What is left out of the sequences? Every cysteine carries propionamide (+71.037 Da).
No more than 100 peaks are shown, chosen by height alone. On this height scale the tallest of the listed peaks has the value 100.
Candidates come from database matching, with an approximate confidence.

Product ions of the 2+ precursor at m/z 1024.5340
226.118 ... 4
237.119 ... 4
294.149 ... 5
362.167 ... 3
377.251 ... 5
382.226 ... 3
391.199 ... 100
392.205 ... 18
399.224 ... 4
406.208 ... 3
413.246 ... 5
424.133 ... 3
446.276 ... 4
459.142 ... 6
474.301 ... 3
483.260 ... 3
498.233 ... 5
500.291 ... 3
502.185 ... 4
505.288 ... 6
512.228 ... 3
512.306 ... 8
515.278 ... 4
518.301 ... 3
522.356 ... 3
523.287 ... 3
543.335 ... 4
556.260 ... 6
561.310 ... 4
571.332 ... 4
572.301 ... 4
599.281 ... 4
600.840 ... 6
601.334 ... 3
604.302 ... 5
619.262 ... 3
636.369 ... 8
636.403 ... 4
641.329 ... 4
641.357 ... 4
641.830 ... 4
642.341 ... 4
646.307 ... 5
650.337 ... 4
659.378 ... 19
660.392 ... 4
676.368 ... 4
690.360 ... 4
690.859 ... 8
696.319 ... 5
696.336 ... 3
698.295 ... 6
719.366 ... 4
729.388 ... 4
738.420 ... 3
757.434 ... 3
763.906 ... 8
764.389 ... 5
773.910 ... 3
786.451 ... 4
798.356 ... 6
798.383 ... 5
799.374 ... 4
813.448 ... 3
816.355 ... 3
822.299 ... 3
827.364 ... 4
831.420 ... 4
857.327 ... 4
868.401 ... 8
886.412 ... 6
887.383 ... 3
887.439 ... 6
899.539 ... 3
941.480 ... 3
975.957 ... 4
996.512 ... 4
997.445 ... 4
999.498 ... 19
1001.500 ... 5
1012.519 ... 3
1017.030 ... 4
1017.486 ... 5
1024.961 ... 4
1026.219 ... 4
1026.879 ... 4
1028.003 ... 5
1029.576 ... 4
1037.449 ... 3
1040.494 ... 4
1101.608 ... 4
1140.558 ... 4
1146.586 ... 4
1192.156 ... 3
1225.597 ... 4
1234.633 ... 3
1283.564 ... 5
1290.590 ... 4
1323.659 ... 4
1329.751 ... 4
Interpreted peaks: 294.149 y3 +GAF, 391.199 y4 +P, 676.368 y7 +TAI, 399.224 b4, 512.306 b5 +L, 659.378 b6 +F, 1001.500 y11-H2O, 738.420 b7-H2O, 226.118 internal-PGA, 392.205 y4 13C
Rank 1: VLDALFPCVQGGTTAIPGAF, probability 90%
Intensity explained: 30%
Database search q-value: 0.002
Neutral mass: 2047.053 Da
Specificity: one end was not made by the enzyme
Residues the ladder does not order: V1-A4, P7-T13, T14-I16, G18-F20

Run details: This sample is of Homo sapiens origin. Sample conditions: material: cerebral cortex; clinical group: Alzheimer disease; extract: sarkosyl-insoluble fraction. The sample was digested using trypsin. These spectra were measured on timsTOF Pro.